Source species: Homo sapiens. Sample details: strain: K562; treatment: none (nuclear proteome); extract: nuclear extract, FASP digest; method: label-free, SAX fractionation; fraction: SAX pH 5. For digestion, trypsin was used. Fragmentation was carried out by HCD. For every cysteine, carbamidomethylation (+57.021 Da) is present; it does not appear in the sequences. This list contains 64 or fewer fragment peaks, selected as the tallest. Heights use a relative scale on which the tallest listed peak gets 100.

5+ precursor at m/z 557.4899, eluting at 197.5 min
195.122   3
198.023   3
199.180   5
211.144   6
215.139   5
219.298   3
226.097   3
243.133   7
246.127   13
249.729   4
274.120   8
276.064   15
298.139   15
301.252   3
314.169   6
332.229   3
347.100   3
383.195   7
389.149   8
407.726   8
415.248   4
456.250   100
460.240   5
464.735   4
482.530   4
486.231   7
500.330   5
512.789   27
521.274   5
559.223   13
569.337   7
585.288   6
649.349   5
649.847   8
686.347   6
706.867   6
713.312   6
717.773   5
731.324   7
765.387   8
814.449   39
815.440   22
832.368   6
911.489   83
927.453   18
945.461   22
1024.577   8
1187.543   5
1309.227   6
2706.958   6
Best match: KDGNASGTTLLEALDCILPPTRPTDK (confidence 90%)
Mods: only the fixed ones
Theoretical neutral mass: 2782.4171 Da
Matched intensity: 77%
Bond coverage: 11 of 25
Order not fixed by the main ion series: K1-A5, S6-T8, L11-L14, P20-R22, P23-K26
Peaks accounted for: {"460.240": "y4", "814.449": "y7", "407.726": "y7^2+", "911.489": "y8", "456.250": "y8^2+", "1024.577": "y9", "512.789": "y9^2+", "569.337": "y10^2+", "649.349": "y11^2+", "706.867": "y12^2+", "486.231": "b5", "731.324": "b8", "832.368": "b9", "945.461": "b10", "686.347": "b14^2+", "713.312": "b8-H2O", "927.453": "b10-H2O", "521.274": "b11-NH3^2+", "585.288": "b12-H2O^2+", "211.144": "internal LP", "215.139": "internal TL", "243.133": "internal LE", "246.127": "internal CI-CO", "274.120": "internal CI", "276.064": "internal DC", "314.169": "internal LEA", "389.149": "internal LDC", "649.847": "y11^2+ iso1"}